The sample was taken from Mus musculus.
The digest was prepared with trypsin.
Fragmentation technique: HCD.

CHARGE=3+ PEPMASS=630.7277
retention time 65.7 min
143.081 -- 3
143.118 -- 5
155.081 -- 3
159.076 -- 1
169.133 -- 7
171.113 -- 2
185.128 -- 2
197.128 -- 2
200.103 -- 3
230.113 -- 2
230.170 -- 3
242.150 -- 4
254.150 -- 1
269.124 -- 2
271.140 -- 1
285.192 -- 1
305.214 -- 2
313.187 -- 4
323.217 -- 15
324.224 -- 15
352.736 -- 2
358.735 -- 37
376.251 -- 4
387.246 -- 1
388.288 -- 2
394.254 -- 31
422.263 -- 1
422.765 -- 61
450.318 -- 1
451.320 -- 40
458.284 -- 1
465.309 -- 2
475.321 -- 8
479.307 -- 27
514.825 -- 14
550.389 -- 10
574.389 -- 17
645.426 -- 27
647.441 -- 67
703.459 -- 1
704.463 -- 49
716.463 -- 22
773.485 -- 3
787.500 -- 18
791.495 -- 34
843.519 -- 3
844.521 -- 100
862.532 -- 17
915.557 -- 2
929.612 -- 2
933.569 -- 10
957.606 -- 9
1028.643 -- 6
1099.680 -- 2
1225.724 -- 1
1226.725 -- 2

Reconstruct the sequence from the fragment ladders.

In neutral form, the 3+ precursor at m/z 630.7277 has a mass of 1889.161 Da.

y series, reading in from the C-terminus, initial value water plus a proton (19.018):
y1 451.320: +432.302 = K(+304.21)
y2 550.389: +99.069 = V
y3 647.441: +97.052 = P
y4 704.463: +57.022 = G
y5 791.495: +87.032 = S
y6 862.532: +71.037 = A
y7 933.569: +71.037 = A
Taking the last y ion from MH+ leaves 956.60 = a gap that this step does not resolve

b series, read from the N-terminus, starting from a proton (1.007):
b1 376.251: +375.244 = A with the terminal +304.21
b2 475.321: +99.070 = V
b3 574.389: +99.068 = V
b4 645.426: +71.037 = A
b5 716.463: +71.037 = A
b6 787.500: +71.037 = A
b7 844.521: +57.021 = G
b8 957.606: +113.085 = L/I
b9 1028.643: +71.037 = A
b10 1099.680: +71.037 = A

The spectrum is assigned to [+304.2071]-AVVAAAGIAASGPVK[+304.2071], calculated mass 1889.160 Da. Note that the steps do not separate L from I.

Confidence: 0.99
Peak identities:
* 451.320 = y1
* 550.389 = y2
* 647.441 = y3
* 324.224 = y3++
* 704.463 = y4
* 352.736 = y4++
* 791.495 = y5
* 862.532 = y6
* 933.569 = y7
* 376.251 = b1
* 475.321 = b2
* 574.389 = b3
* 645.426 = b4
* 716.463 = b5
* 787.500 = b6
* 844.521 = b7
* 957.606 = b8
* 1028.643 = b9
* 1099.680 = b10
* 773.485 = y5-H2O
* 387.246 = y5-H2O++
* 422.765 = y6-H2O++
* 915.557 = y7-H2O
* 458.284 = y7-H2O++
* 514.825 = y8-H2O++
* 1225.724 = b12-H2O
* 929.612 = a8
* 143.081 = internal AA
* 143.118 = internal VA-CO
* 155.081 = internal GP
* 159.076 = internal AS
* 169.133 = internal PV-CO
* 171.113 = internal VA
* 185.128 = internal IA
* 197.128 = internal PV
* 200.103 = internal AAG
* 230.113 = internal AAS
* 242.150 = internal VAA
* 254.150 = internal GPV
* 271.140 = internal AAAG
* 313.187 = internal VAAA
* 305.214 = tag ion
* 1226.725 = b12-H2O 13C